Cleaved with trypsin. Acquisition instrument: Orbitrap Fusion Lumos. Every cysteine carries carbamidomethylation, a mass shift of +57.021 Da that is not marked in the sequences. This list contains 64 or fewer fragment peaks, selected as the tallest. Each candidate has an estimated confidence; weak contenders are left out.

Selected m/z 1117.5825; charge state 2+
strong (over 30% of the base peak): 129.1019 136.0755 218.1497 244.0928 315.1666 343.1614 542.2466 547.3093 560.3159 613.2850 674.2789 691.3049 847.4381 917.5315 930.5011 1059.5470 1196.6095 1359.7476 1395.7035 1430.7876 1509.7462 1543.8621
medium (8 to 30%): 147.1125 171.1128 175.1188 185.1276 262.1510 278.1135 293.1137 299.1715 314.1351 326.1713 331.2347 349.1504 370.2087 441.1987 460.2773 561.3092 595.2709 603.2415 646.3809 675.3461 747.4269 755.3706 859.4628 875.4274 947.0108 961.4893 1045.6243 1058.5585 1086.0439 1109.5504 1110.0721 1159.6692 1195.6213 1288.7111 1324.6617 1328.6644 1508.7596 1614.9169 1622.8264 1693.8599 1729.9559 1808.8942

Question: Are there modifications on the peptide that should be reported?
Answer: Nope.

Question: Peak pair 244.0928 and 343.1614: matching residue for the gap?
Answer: A residue mass of 99.0684, that of valine (V), matches the observed gap of 99.0686.

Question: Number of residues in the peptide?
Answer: The peptide has 22 residues.

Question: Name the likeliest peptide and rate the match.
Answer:
1) AGDVYNALAAENKGLTVSEIAK, secure, 99%

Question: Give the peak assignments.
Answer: b_3 at 244.0928; y_14 at 1430.7876; y_13 at 1359.7476; a_4 at 315.1666; y_9 at 917.5315; b_7 at 691.3049; b_4 at 343.1614; y_2 at 218.1497; b_7-NH3 at 674.2789; y_5 at 547.3093; y_15 at 1543.8621; y_1-H2O at 129.1019; immonium Y at 136.0755; YNA internal at 349.1504; y_7 at 747.4269; y_1 at 147.1125; y_3 at 331.2347; y_11 at 1159.6692; b_6-NH3 at 603.2415; y_10 at 1045.6243; y_4 at 460.2773; y_12 at 1288.7111; y_16 at 1614.9169; NAL internal at 299.1715; y_6 at 646.3809; b_9 at 875.4274; NALA internal at 370.2087
Likely interfering peptide: TPDLDAINAQHQAALDALNSR, charge 2, m/z 1117.56; its peaks: y_1 at 175.1188; y_2 at 262.1510; b_3 at 314.1351; b_5 at 542.2466; y_5 at 560.3159; b_6 at 613.2850; y_6 at 675.3461; y_8 at 859.4628; y_9 at 930.5011; y_10 at 1058.5585; y_11 at 1195.6213; y_14 at 1508.7596